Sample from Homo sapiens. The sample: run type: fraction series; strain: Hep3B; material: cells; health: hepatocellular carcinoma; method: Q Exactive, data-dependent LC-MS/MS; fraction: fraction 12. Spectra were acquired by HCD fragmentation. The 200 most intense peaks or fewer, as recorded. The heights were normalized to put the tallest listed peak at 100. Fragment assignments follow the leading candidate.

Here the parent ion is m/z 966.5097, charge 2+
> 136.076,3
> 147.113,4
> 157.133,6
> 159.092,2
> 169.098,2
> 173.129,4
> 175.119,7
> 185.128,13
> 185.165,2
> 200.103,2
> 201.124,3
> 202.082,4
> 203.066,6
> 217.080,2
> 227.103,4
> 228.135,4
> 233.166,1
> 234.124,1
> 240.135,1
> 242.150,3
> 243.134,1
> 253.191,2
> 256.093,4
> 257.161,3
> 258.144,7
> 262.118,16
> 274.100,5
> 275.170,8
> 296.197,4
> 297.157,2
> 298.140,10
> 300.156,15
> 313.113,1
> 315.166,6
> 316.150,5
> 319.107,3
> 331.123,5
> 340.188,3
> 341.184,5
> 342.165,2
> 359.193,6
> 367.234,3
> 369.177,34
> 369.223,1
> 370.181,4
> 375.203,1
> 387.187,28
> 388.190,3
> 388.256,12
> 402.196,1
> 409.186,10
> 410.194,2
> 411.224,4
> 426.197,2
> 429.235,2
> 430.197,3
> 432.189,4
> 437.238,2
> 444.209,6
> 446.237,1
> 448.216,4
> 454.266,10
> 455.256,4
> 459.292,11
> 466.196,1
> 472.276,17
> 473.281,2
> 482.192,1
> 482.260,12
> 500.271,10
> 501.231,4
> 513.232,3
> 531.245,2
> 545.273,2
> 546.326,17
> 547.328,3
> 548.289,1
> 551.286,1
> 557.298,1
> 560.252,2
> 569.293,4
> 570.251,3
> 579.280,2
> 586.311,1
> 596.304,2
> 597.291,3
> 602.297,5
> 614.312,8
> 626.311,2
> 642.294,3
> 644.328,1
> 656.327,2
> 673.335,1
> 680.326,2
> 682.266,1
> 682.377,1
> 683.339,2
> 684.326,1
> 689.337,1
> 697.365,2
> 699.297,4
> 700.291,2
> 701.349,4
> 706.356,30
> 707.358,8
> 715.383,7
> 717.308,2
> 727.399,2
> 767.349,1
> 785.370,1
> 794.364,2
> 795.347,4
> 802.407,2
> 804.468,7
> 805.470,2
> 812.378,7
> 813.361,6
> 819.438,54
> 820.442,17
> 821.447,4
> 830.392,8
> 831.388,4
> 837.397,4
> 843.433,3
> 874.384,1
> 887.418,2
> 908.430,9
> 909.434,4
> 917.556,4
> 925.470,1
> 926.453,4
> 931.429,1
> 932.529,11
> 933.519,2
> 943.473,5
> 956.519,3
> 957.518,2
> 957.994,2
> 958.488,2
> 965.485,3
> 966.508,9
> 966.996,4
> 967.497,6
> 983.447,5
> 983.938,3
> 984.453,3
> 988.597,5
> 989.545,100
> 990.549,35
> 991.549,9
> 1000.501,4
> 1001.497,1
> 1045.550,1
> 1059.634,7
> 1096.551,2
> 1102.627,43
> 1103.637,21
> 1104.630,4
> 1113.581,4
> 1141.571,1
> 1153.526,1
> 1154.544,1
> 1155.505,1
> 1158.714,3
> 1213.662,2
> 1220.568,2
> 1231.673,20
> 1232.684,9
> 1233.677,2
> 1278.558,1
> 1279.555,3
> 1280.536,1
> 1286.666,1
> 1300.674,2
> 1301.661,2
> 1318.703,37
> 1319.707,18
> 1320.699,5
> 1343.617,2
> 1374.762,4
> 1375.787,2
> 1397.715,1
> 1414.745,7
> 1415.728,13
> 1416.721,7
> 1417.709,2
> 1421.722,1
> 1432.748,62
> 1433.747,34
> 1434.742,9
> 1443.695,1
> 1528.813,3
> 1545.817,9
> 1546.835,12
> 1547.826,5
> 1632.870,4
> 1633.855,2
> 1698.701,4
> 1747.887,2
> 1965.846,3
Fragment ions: 147.113 = y1, 275.170 = y2, 388.256 = y3, 459.292 = y4, 546.326 = y5, 706.356 = y6, 819.438 = y7, 932.529 = y8, 989.545 = y9, 1102.627 = y10, 1231.673 = y11, 1318.703 = y12, 1432.748 = y13, 1545.817 = y14, 1632.870 = y15, 1747.887 = y16, 185.128 = b2, 300.156 = b3, 387.187 = b4, 500.271 = b5, 614.312 = b6, 701.349 = b7, 830.392 = b8, 943.473 = b9, 1000.501 = b10, 1113.581 = b11, 257.161 = y2-H2O, 258.144 = y2-NH3, 802.407 = y7-NH3, 1213.662 = y11-H2O, 1414.745 = y13-H2O, 1415.728 = y13-NH3, 1528.813 = y14-NH3, 369.177 = b4-H2O, 482.260 = b5-H2O, 596.304 = b6-H2O, 597.291 = b6-NH3, 683.339 = b7-H2O, 684.326 = b7-NH3, 812.378 = b8-H2O, 813.361 = b8-NH3, 925.470 = b9-H2O, 926.453 = b9-NH3, 1096.551 = b11-NH3, 157.133 = a2, 359.193 = a4, 472.276 = a5, 957.994 = p-NH3 2+, 966.508 = p 2+, 173.129 = int. SI-CO, 201.124 = int. SI, 202.082 = int. NS, 203.066 = int. DS, 217.080 = int. SE, 228.135 = int. IN, 242.150 = int. LQ, 243.134 = int. EI, 297.157 = int. SIN-H2O, 298.140 = int. DSI-H2O, 313.113 = int. NSE-H2O, 315.166 = int. SIN, 316.150 = int. DSI, 319.107 = int. C(+57.02)SA, 331.123 = int. NSE, 402.196 = int. SINS, 432.189 = int. LC(+57.02)SA, 444.209 = int. INSE, 370.181 = b4-H2O M+1, 388.190 = b4 M+1, 473.281 = a5 M+1, 547.328 = y5 M+1, 707.358 = y6 M+1, 820.442 = y7 M+1, 821.447 = y7 M+2, 831.388 = b8 M+1, 958.488 = p-NH3 2+ M+1, 990.549 = y9 M+1, 991.549 = y9 M+2, 1001.497 = b10 M+1, 1103.637 = y10 M+1, 1232.684 = y11 M+1, 1319.707 = y12 M+1, 1320.699 = y12 M+2, 1416.721 = y13-NH3 M+1, 1433.747 = y13 M+1, 1434.742 = y13 M+2
Assignment: LADSINSEIGILC(+57.02)SALQK
Confidence in the match: 99%
Other candidates: none
Explained intensity: 74%; Protein match: Phenylalanine-4-hydroxylase (PAH, P00439); Position in protein: 433-450; Taxon: Homo sapiens; Order not fixed by the main ion series: L1-A2